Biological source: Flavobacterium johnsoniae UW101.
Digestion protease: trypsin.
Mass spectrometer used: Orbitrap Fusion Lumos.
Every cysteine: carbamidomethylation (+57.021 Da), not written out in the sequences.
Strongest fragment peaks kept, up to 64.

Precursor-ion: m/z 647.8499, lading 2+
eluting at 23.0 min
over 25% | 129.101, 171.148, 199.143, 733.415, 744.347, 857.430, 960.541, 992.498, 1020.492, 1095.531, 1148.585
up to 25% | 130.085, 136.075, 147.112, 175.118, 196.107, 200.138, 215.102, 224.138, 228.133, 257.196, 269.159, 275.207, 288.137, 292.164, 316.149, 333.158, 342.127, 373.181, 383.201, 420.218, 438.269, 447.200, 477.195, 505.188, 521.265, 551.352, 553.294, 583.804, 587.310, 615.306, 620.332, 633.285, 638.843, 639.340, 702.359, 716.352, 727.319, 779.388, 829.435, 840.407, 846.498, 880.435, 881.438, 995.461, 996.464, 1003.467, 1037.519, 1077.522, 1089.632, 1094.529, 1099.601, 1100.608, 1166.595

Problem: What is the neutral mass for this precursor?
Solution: 1293.685 Da. Working: subtract the proton mass 1.00728 from the m/z, then multiply by 2.

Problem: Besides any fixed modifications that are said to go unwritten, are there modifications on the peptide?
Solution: Modifications to report: none.

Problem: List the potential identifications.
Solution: RSEIEELYKK (confidence 99%)

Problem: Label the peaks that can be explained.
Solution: 129.10 [y1-H2O] | 1020.49 [b8] | 857.43 [b7] | 992.50 [a8] | 744.35 [b6] | 1148.59 [b9] | 136.08 [immonium Y] | 275.21 [y2] | 147.11 [y1] | 829.44 [a7] | 438.27 [y3] | 639.34 [parent-NH3++] | 130.09 [y1-NH3] | 615.31 [b5] | 638.84 [parent-H2O++] | 373.18 [b3] | 1003.47 [b8-NH3] | 420.22 [b7-H2O++] | 716.35 [a6] | 257.20 [y2-H2O] | 840.41 [b7-NH3] | 551.35 [y4] | 587.31 [a5] | 727.32 [b6-NH3]
Probably mixed in: VVVDTPEDYKK (2+), giving 199.14 [b2] | 553.29 [y4] | 779.39 [y6] | 880.44 [y7] | 995.46 [y8] | 1094.53 [y9]